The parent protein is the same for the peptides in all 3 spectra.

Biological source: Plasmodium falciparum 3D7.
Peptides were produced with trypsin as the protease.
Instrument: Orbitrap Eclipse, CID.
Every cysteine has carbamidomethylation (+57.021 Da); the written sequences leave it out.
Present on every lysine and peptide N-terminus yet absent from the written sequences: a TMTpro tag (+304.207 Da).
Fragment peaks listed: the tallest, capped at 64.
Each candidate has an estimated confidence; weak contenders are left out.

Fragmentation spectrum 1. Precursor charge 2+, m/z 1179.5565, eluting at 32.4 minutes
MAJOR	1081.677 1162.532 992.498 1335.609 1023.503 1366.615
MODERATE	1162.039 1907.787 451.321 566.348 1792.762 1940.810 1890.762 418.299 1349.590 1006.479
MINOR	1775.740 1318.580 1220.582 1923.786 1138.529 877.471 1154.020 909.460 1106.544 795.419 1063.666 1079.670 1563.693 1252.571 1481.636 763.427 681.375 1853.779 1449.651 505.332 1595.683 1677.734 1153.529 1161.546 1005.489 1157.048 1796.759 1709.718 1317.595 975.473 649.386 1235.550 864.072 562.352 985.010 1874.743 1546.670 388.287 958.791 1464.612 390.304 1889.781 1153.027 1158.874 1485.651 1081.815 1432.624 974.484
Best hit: ISGSNNDNNDNNNDDK (near certain, 99%)
Ions assigned:
y1 451.321
y2 566.348
y3 681.375
y4 795.419
y5 909.460
y6 1023.503
y7 1138.529
y8 1252.571
y9 1366.615
y10 1481.636
y11 1595.683
y12 1709.718
y13 1796.759
y14 1853.779
y15 1940.810
b1 418.299
b2 505.332
b3 562.352
b4 649.386
b5 763.427
b6 877.471
b7 992.498
b8 1106.544
b9 1220.582
b10 1335.609
b11 1449.651
b12 1563.693
b13 1677.734
b14 1792.762
b15 1907.787
y6-H2O 1005.489
y6-NH3 1006.479
y8-NH3 1235.550
y9-NH3 1349.590
y10-NH3 1464.612
y15-NH3 1923.786
b7-H2O 974.484
b7-NH3 975.473
b10-H2O 1317.595
b10-NH3 1318.580
b11-NH3 1432.624
b12-NH3 1546.670
b14-NH3 1775.740
b15-H2O 1889.781
b15-NH3 1890.762
a1 390.304

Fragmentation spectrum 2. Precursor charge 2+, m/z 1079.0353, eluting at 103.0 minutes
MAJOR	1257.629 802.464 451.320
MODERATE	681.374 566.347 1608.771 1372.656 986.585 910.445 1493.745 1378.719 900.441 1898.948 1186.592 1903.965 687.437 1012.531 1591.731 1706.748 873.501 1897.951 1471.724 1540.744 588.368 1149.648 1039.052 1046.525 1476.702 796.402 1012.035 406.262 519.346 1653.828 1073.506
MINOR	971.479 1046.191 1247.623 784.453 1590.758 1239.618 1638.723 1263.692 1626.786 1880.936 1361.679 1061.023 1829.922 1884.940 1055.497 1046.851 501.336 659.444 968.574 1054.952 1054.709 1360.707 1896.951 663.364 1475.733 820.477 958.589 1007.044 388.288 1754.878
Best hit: TIS[Phospho]VDALYNDDDK (near certain, 99%)
Ions assigned:
y1 451.320
y2 566.347
y3 681.374
y4 796.402
y5 910.445
y6 1073.506
y7 1186.592
y8 1257.629
y9 1372.656
y10 1471.724
y11 1638.723
b1 406.262
b2 519.346
b5 900.441
b6 971.479
b8 1247.623
b9 1361.679
b10 1476.702
b11 1591.731
b12 1706.748
y3-H2O 663.364
y6-H2O 1055.497
y8-H2O 1239.618
y11-H3PO4 1540.744
y12-H3PO4 1653.828
b2-H2O 501.336
b3-H3PO4 588.368
b4-H3PO4 687.437
b5-H3PO4 802.464
b6-H3PO4 873.501
b7-H3PO4 986.585
b8-H3PO4 1149.648
b9-H3PO4 1263.692
b10-H3PO4 1378.719
b11-H3PO4 1493.745
b12-H3PO4 1608.771

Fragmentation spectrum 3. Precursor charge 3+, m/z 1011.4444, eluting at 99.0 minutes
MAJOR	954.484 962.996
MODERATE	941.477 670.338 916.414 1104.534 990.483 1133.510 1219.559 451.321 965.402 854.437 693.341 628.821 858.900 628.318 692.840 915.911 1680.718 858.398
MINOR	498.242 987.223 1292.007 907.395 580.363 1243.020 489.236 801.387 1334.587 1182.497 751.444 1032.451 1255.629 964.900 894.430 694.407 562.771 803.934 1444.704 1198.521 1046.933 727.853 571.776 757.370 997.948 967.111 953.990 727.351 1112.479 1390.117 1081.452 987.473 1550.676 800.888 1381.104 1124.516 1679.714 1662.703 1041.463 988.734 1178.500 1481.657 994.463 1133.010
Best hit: SYDSHTFIES[Phospho]FDDYSCNEK (near certain, 99%)
Ions assigned:
y1 451.321
y2 580.363
y3 694.407
y4 854.437
y5 941.477
y6 1104.534
y7 1219.559
y8 1334.587
y9 1481.657
b3 670.338
b4 757.370
b5 894.430
b6(2+) 498.242
b7(2+) 571.776
b8 1255.629
b8(2+) 628.318
b9(2+) 692.840
b12(2+) 907.395
b13(2+) 964.900
y10-H3PO4 1550.676
y11-H3PO4 1679.714
y16-H3PO4(2+) 1133.010
b6-H2O(2+) 489.236
b7-H2O(2+) 562.771
b10-H3PO4(2+) 727.351
b11-H2O 1680.718
b11-H3PO4(2+) 800.888
b12-H3PO4(2+) 858.398
b13-H3PO4(2+) 915.911
b8(2+) iso1 628.821
b9(2+) iso1 693.341
b10-H3PO4(2+) iso1 727.853
b11-H3PO4(2+) iso1 801.387
b12-H3PO4(2+) iso1 858.900
b13(2+) iso1 965.402

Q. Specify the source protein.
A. Sodium/hydrogen exchanger (PF3D7_1303500, Q8IET0).